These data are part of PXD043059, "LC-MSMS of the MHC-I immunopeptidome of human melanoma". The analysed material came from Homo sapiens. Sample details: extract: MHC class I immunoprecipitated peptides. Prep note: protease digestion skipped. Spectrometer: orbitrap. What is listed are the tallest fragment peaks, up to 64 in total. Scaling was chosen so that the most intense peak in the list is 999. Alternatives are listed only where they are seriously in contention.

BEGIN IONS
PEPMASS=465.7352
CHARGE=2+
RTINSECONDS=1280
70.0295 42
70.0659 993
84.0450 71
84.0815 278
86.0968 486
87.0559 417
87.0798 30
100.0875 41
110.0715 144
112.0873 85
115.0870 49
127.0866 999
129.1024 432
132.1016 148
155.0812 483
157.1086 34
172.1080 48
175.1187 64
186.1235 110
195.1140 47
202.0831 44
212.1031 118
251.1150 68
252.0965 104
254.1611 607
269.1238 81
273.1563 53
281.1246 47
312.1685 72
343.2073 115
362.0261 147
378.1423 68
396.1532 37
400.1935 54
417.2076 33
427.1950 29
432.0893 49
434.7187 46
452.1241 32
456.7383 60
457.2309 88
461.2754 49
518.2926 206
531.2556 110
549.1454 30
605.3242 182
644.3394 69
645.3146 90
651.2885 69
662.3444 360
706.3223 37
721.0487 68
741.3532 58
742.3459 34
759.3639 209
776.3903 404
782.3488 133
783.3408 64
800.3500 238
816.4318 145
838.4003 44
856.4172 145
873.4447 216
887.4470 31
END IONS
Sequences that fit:
  GPNGSGKSNL, 99%
Modifications: none
Molecular formula: C37H63N13O15
Error: -0.9 ppm
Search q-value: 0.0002
Species: Homo sapiens
Order not shown by the fragments: K7-N9
Fragment ions: 127.0866 -> a2, 70.0659 -> immonium P, 86.0968 -> immonium L/I, 155.0812 -> b2, 87.0559 -> immonium N, 776.3903 -> y8, 662.3444 -> y7, 84.0815 -> immonium K-NH3, 873.4447 -> y9, 759.3639 -> y8-NH3, 518.2926 -> y5, 605.3242 -> y6, 132.1016 -> y1, 856.4172 -> y9-NH3, 782.3488 -> b9-NH3, 212.1031 -> internal PN, 186.1235 -> internal GK, 252.0965 -> b3-NH3, 645.3146 -> y7-NH3, 269.1238 -> b3, 644.3394 -> y7-H2O, 251.1150 -> b3-H2O, 273.1563 -> internal SGK, 461.2754 -> y4, 202.0831 -> internal SN, 396.1532 -> b5-NH3